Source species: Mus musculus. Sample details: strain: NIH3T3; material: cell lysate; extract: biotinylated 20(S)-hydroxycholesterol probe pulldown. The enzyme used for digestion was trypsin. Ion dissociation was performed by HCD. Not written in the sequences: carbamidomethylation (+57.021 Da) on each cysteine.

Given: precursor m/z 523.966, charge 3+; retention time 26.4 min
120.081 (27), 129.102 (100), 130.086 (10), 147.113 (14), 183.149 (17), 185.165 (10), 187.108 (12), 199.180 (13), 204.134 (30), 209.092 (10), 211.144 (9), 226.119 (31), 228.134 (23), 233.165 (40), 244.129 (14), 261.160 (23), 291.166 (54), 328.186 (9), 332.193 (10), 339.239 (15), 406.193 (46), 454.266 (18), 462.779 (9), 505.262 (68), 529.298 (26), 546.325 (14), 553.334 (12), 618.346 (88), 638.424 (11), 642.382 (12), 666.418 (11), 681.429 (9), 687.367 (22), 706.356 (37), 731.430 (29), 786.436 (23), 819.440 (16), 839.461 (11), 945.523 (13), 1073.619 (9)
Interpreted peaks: 147.113: y1+ +K; 204.134: y2+ +G; 291.166: y3+ +S; 406.193: y4+ +D; 505.262: y5+ +V; 618.346: y6+ +I; 731.430: y7+ +I; 945.523: y9+ +DV; 1073.619: y10+ +K; 642.382: y12++ +PL; 839.461: b7+; 129.102: y1-H2O+; 130.086: y1-NH3+; 187.108: y2-NH3+; 244.129: y5-H2O++; 183.149: int PL-CO; 211.144: int PL; 328.186: int DVI; 339.239: int KPL; 454.266: int PLKD; 553.334: int PLKDV; 666.418: int PLKDVI
Possible peptides:
#1 (+43.01)-DKPLKDVIIVDSGK: 55%
#2 DKPLK(+43.01)DVIIVDSGK: 15%
Too few site-determining ions to place the modification firmly.